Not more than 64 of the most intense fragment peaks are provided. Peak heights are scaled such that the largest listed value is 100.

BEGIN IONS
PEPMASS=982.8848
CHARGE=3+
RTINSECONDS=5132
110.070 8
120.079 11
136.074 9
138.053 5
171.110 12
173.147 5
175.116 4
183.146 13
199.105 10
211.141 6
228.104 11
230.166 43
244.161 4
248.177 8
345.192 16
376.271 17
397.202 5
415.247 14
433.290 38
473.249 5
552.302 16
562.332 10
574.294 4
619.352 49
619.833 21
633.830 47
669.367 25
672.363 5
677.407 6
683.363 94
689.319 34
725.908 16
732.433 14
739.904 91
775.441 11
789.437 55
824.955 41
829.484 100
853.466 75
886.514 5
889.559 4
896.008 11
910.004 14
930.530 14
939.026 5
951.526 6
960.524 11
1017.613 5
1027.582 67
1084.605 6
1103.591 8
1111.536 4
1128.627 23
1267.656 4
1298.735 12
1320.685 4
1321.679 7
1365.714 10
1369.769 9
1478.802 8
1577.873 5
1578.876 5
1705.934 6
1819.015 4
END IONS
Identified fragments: 376.271 -> y1 +K[TMT6plex] | 433.290 -> y2 +G | 562.332 -> y3 +E | 619.352 -> y4 +G | 732.433 -> y5 +L | 829.484 -> y6 +P | 415.247 -> y6^2+ | 930.530 -> y7 +T | 1027.582 -> y8 +P | 1128.627 -> y9 +T | 1298.735 -> y11 +GI | 1369.769 -> y12 +A | 345.192 -> b1 +[TMT6plex]-D | 473.249 -> b2 +Q | 574.294 -> b3 +T | 689.319 -> b4 +D | 1103.591 -> b6 +GK[TMT6plex] | 552.302 -> b6^2+ | 633.830 -> b7^2+ +Y | 1365.714 -> b8 +V | 683.363 -> b8^2+ | 1478.802 -> b9 +L | 739.904 -> b9^2+ | 1577.873 -> b10 +V | 789.437 -> b10^2+ | 824.955 -> b11^2+ +A | 1705.934 -> b12 +G | 853.466 -> b12^2+ | 1819.015 -> b13 +I | 910.004 -> b13^2+ | 960.524 -> b14^2+ +T | 951.526 -> b14-H2O^2+ | 171.110 -> VA internal | 183.146 -> PL-CO internal | 199.105 -> TP internal | 211.141 -> PL internal | 397.202 -> TPTP internal | 677.407 -> GK[TMT6plex]YV internal | 136.074 -> imm. Y | 230.166 -> cleaved tag | 1578.876 -> b10 iso1
Suggested sequence: [TMT6plex]-DQTDGK[TMT6plex]YVLVAGITPTPLGEGK[TMT6plex]
Match probability: 99%
Calculated mass: 2945.6682 Da | Precursor mass error: -12.1 ppm | Share of listed intensity explained: 84% | Backbone bonds with an ion: 20 of 21 | Protein: Monofunctional C1-tetrahydrofolate synthase, mitochondrial (Mthfd1l, Q3V3R1) | Taxon: Mus musculus | Observed mass: 2945.633 Da | Order taken from the database: G5-K6

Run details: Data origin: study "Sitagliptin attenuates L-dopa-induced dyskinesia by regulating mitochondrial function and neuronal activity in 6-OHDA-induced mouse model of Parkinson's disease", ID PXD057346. In terms of species, the sample is from Mus musculus. Conditions of this sample: run type: fraction series; material: striatum; mixed conditions: vehicle + L-dopa and sitagliptin + L-dopa; fraction: fraction 09. The proteins were cleaved with trypsin. Measured on Orbitrap Exploris 240 (HCD).